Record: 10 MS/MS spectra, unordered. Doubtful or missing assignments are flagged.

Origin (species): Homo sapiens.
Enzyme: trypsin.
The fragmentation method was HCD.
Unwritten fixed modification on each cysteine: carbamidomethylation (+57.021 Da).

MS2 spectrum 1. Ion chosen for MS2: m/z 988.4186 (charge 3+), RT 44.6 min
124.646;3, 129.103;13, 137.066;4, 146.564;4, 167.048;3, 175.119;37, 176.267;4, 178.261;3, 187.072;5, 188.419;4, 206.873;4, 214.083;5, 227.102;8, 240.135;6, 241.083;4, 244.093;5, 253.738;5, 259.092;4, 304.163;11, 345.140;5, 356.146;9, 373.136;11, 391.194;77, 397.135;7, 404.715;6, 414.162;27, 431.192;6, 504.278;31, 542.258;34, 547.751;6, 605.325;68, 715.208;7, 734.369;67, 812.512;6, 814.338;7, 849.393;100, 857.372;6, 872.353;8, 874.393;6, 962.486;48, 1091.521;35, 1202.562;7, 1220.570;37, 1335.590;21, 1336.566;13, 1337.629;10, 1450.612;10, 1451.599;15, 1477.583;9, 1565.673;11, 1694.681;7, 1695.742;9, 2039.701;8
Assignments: 175.12 y1; 304.16 y2; 391.19 y3; 504.28 y4; 605.33 y5; 734.37 y6; 849.39 y7; 962.49 y8; 1091.52 y9; 1220.57 y10; 1335.59 y11; 1450.61 y12; 1694.68 y14; 244.09 b3; 373.14 b4; 872.35 b15^2+; 1202.56 y10-H2O; 345.14 a4; 187.07 internal DA; 227.10 internal PE; 241.08 internal EE-H2O; 259.09 internal EE; 356.15 internal PEE
Peptide: GDAEK[+42.0106]PEEELEEDDDEELDETLSER
Match confidence: 85%
Not ruled out: [+42.0106]-GDAEKPEEELEEDDDEELDETLSER, 10%

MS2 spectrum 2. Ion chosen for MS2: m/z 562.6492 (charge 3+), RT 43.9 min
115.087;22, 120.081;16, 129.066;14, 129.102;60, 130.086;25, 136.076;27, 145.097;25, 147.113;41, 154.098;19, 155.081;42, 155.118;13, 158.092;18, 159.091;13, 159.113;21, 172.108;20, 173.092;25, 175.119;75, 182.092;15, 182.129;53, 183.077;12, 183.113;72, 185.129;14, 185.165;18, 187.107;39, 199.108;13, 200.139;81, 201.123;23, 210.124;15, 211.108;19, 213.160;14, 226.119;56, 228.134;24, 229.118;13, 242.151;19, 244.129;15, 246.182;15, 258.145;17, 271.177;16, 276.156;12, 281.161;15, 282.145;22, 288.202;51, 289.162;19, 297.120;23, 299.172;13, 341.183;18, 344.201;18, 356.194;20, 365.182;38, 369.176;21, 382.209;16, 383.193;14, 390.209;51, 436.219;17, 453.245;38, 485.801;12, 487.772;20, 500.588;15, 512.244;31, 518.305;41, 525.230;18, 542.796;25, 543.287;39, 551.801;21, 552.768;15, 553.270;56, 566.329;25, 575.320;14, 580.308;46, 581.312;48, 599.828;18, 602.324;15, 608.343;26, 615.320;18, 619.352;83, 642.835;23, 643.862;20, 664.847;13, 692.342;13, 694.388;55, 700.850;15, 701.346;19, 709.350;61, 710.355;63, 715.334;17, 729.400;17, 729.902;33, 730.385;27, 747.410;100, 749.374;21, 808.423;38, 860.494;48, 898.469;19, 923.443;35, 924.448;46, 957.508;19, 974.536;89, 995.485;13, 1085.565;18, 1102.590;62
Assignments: 175.12 y1; 289.16 y2; 390.21 y3; 518.31 y4; 619.35 y5; 747.41 y6; 860.49 y7; 974.54 y8; 487.77 y8^2+; 1102.59 y9; 551.80 y9^2+; 608.34 y10^2+; 643.86 y11^2+; 694.39 y12^2+; 729.90 y13^2+; 228.13 b2; 299.17 b3; 158.09 y1-NH3; 602.32 y5-NH3; 729.40 y6-H2O; 730.39 y6-NH3; 957.51 y8-NH3; 1085.57 y9-NH3; 542.80 y9-H2O^2+; 543.29 y9-NH3^2+; 599.83 y10-NH3^2+; 210.12 b2-H2O; 211.11 b2-NH3; 281.16 b3-H2O; 282.15 b3-NH3; 382.21 b4-H2O; 383.19 b4-NH3; 453.25 b5-H2O; 566.33 b6-H2O; 808.42 b8-H2O; 200.14 a2; 271.18 a3; 145.10 internal AT-CO; 155.08 internal AT-H2O; 173.09 internal AT; 185.13 internal AL; 226.12 internal ATA-H2O; 242.15 internal LQ; 244.13 internal ATA; 356.19 internal LQN
Peptide: QVATALQNLQTKTNR
Match confidence: 99%

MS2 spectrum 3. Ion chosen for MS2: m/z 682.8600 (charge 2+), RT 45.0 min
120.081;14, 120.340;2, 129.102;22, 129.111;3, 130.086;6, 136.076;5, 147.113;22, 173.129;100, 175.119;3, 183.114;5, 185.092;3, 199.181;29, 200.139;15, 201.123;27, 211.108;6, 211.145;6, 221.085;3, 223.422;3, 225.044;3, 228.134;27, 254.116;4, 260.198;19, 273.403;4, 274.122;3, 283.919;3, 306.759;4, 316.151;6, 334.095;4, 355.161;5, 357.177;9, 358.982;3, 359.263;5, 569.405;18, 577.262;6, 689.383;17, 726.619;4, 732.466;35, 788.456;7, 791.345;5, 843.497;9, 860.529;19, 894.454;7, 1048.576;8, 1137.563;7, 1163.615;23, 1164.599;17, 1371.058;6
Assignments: 147.11 y1; 260.20 y2; 359.26 y3; 569.41 y5; 732.47 y6; 860.53 y7; 1048.58 y9; 1163.62 y10; 201.12 b2; 316.15 b3; 129.10 y1-H2O; 130.09 y1-NH3; 843.50 y7-NH3; 183.11 b2-H2O; 355.16 b4-H2O; 173.13 a2; 211.15 internal PI; 136.08 imm(Y)
Peptide: SIDGMQYPIVIK via the M+1 peak
Match confidence: 75%
Not ruled out: SIDGMQ[+0.9840]YPIVIK, 15%

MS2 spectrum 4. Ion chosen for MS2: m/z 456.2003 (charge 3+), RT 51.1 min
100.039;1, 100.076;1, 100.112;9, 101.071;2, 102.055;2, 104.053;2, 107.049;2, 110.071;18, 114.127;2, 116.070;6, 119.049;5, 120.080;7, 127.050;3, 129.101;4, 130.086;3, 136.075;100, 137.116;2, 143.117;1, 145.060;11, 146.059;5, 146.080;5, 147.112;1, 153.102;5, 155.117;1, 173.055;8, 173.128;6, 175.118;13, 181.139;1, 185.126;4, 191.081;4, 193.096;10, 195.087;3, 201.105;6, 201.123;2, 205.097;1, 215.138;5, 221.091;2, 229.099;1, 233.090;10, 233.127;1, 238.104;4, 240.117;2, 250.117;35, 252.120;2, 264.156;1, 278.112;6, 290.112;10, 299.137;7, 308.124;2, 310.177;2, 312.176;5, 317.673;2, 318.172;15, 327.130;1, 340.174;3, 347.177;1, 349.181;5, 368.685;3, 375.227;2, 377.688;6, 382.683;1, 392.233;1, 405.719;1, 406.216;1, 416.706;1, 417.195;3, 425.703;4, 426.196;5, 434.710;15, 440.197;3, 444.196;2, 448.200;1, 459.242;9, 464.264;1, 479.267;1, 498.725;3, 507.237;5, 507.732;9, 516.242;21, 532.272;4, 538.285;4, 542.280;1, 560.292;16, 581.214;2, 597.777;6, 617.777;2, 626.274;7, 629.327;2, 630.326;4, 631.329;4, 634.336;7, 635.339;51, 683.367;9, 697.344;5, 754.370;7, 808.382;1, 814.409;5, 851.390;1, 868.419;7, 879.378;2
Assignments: 175.12 y1; 312.18 y2; 459.24 y3; 560.29 y4; 697.34 y5; 349.18 y5^2+; 754.37 y6; 377.69 y6^2+; 868.42 y7; 434.71 y7^2+; 516.24 y8^2+; 597.78 y9^2+; 626.27 y10^2+; 173.06 b2; 542.28 y4-H2O; 340.17 y5-H2O^2+; 368.69 y6-H2O^2+; 851.39 y7-NH3; 425.70 y7-H2O^2+; 426.20 y7-NH3^2+; 507.24 y8-H2O^2+; 507.73 y8-NH3^2+; 617.78 y10-NH3^2+; 145.06 a2; 308.12 a3; 193.10 internal GY-CO; 195.09 internal GH; 221.09 internal GY; 250.12 internal YN-CO; 278.11 internal YN; 299.14 internal YY-CO; 327.13 internal YY; 110.07 imm(H); 120.08 imm(F); 136.08 imm(Y)
Peptide: N[+0.9840]GYYNGHTFHR
Match confidence: 99%

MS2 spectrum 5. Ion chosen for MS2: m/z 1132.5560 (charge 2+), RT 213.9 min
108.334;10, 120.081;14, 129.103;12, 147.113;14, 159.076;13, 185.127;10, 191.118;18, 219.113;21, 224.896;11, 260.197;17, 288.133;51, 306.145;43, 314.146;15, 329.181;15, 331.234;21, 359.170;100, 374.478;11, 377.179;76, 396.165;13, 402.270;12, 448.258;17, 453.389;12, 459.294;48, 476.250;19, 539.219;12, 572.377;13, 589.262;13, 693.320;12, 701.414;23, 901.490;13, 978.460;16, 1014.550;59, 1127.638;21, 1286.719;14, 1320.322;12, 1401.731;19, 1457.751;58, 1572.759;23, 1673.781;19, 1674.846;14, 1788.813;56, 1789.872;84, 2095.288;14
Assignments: 147.11 y1; 260.20 y2; 331.23 y3; 402.27 y4; 459.29 y5; 572.38 y6; 701.41 y7; 1014.55 y10; 1127.64 y11; 1457.75 y15; 1572.76 y16; 219.11 b2; 306.15 b3; 377.18 b4; 476.25 b5; 129.10 y1-H2O; 288.13 b3-H2O; 359.17 b4-H2O; 1788.81 b18-NH3; 191.12 a2; 448.26 a5; 159.08 internal SA; 185.13 internal AL; 314.15 internal NAQ; 329.18 internal TIN; 120.08 imm(F)
Peptide: AFSAVDTDGN[+0.9840]GTINAQELGAALK
Match confidence: 99%

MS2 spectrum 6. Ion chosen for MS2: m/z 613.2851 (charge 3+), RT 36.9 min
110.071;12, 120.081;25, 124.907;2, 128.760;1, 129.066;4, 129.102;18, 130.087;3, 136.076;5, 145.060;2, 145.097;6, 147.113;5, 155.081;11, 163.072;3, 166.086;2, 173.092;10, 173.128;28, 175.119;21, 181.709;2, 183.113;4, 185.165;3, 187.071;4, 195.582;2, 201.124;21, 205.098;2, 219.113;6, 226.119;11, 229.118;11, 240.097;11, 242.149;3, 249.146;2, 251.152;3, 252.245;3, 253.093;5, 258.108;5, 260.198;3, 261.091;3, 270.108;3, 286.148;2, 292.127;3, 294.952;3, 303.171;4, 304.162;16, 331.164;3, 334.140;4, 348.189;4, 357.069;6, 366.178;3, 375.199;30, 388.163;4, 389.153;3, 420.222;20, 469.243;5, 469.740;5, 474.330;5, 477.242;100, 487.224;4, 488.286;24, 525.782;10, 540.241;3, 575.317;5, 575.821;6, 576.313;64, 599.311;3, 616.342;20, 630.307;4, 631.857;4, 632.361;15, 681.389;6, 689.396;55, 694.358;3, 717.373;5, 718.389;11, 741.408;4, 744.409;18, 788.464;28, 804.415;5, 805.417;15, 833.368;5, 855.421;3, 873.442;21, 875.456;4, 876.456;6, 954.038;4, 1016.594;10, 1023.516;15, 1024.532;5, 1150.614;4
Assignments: 175.12 y1; 304.16 y2; 375.20 y3; 488.29 y4; 616.34 y5; 744.41 y6; 873.44 y7; 173.09 b2; 331.16 b4; 833.37 b9; 286.15 y2-H2O; 599.31 y5-NH3; 155.08 b2-H2O; 226.12 b3-H2O; 145.10 a2; 389.15 internal QEM
Peptide: ATASSSAQEMEQQLAER via the M+1 peak
Match confidence: 90%

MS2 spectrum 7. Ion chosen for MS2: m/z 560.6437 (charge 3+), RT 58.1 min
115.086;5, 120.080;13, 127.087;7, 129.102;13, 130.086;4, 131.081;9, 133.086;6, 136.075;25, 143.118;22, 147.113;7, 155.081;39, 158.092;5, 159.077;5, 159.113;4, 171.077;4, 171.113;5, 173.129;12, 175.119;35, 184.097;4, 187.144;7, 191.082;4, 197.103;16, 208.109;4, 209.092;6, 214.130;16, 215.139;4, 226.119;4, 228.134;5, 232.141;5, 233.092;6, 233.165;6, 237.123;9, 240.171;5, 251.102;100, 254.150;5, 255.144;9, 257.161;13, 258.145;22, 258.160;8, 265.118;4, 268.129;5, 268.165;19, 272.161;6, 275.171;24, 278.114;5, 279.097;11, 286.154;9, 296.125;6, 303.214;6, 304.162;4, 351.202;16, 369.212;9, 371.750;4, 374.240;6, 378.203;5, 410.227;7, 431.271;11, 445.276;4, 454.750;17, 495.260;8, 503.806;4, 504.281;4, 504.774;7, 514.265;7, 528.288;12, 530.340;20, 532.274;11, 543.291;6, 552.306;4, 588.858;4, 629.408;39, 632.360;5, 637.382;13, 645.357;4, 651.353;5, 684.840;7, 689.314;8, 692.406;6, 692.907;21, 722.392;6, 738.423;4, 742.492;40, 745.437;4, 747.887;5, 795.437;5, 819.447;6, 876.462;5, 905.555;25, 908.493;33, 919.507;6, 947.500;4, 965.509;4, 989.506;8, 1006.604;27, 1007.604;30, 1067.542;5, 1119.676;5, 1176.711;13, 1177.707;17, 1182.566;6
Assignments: 175.12 y1; 303.21 y2; 431.27 y3; 530.34 y4; 629.41 y5; 742.49 y6; 371.75 y6^2+; 905.56 y7; 1006.60 y8; 503.81 y8^2+; 1176.71 y10; 588.86 y10^2+; 637.38 y11^2+; 279.10 b2; 158.09 y1-NH3; 257.16 y4-NH3^2+; 692.41 y12-H2O^2+; 692.91 y12-NH3^2+; 251.10 a2; 254.15 internal GIT-H2O; 268.17 internal PGI; 272.16 internal GIT; 369.21 internal PGIT; 378.20 internal ITY; 532.27 internal PGITY; 645.36 internal PGITYI; 136.08 imm(Y); 1007.60 y8 iso1; 1177.71 y10 iso1
Peptide: DYQPGITYIVVQKR
Match confidence: 99%

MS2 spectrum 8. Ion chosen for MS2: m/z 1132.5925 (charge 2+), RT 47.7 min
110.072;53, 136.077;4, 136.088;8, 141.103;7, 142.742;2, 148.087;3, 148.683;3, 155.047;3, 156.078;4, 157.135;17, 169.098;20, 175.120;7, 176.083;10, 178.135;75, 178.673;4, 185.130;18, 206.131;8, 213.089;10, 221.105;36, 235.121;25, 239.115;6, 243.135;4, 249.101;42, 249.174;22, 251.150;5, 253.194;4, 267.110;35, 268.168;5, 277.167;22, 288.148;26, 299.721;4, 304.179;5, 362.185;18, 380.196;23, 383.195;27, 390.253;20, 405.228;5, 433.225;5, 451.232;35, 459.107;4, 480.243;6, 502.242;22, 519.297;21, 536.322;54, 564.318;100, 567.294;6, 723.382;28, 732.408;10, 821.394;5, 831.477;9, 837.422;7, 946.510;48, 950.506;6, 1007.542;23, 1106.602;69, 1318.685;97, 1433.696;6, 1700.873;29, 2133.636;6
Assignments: 175.12 y1; 567.29 y4; 723.38 y6; 837.42 y7; 950.51 y8; 1007.54 y9; 1106.60 y10; 1318.69 y12; 1700.87 y16; 185.13 b2; 564.32 b5; 732.41 b7; 831.48 b8; 946.51 b9; 157.14 a2; 536.32 a5; 141.10 internal PA-CO; 169.10 internal PA; 213.09 internal DP; 235.12 internal HP; 239.12 internal EH-CO; 243.14 internal IE; 249.10 internal EH-H2O; 267.11 internal EH; 268.17 internal PAV; 362.19 internal IEH-H2O; 380.20 internal IEH; 383.20 internal PAVD; 405.23 internal HPAV; 451.23 internal AIEH; 110.07 imm(H); 136.08 imm(Y)
Peptide: LAIEHPAVDPDVGINGVQTYR
Match confidence: 99%

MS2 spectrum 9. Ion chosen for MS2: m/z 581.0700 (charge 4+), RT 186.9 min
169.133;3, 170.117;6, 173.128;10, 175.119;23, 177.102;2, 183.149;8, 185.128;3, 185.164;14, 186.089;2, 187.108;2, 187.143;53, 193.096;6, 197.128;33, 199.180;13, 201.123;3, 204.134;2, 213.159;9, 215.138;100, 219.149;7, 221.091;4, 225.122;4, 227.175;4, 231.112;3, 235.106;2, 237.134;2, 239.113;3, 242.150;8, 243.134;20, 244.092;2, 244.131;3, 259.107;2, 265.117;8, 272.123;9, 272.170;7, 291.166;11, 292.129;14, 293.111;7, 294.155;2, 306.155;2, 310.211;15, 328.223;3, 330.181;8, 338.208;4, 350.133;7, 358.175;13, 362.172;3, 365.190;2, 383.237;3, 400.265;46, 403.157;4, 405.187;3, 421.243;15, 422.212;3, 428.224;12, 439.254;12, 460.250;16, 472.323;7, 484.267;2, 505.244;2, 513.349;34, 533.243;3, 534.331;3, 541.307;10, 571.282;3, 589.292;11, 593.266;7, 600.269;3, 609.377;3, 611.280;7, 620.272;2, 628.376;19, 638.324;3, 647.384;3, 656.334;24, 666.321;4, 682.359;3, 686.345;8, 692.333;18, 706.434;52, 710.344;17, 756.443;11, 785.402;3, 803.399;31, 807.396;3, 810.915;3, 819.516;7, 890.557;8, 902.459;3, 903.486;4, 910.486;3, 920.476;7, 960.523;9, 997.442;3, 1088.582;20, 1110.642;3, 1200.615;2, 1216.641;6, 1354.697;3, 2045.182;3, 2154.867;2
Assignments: 175.12 y1; 400.27 y3; 513.35 y4; 628.38 y5; 960.52 y8; 1088.58 y10; 1216.64 y11; 243.13 b2; 383.24 y3-NH3; 810.92 y15-H2O^2+; 225.12 b2-H2O; 338.21 b3-H2O; 439.25 b4-H2O; 215.14 a2; 328.22 a3; 186.09 internal GAG; 294.16 internal GVH; 365.19 internal VHQ; 422.21 internal GVHQ
Peptide: EILTLLQ[+0.9840]GVHQGAGFQDIPKR
Match confidence: 80%
Not ruled out: EILTLLQGVHQ[+0.9840]GAGFQDIPKR, 5%; anything else, 15%

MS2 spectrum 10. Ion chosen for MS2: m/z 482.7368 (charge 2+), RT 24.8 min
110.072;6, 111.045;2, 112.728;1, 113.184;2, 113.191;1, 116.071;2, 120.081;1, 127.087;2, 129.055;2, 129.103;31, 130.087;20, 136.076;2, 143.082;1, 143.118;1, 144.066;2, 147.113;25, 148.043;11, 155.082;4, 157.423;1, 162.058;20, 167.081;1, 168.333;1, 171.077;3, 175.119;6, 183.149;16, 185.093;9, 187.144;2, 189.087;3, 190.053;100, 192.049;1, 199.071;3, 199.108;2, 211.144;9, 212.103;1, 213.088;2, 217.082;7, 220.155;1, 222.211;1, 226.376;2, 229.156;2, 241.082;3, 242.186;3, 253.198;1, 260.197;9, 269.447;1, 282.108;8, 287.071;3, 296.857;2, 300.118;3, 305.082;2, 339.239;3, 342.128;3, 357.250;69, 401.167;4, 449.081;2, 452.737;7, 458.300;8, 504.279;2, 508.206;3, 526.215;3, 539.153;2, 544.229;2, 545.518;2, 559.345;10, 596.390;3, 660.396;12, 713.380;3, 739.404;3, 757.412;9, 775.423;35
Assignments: 147.11 y1; 260.20 y2; 357.25 y3; 458.30 y4; 559.35 y5; 660.40 y6; 775.42 y7; 190.05 b1; 305.08 b2; 129.10 y1-H2O; 130.09 y1-NH3; 242.19 y2-H2O; 339.24 y3-H2O; 757.41 y7-H2O; 241.08 b2-CH4SO; 287.07 b2-H2O; 342.13 b3-CH4SO; 544.23 b5-CH4SO; 162.06 a1; 183.15 internal PL-CO; 189.09 internal DT-CO; 199.07 internal DT-H2O; 199.11 internal TP; 211.14 internal PL; 217.08 internal DT
Peptide: [+42.0106]-M[+15.9949]DTTTPLK
Match confidence: 99%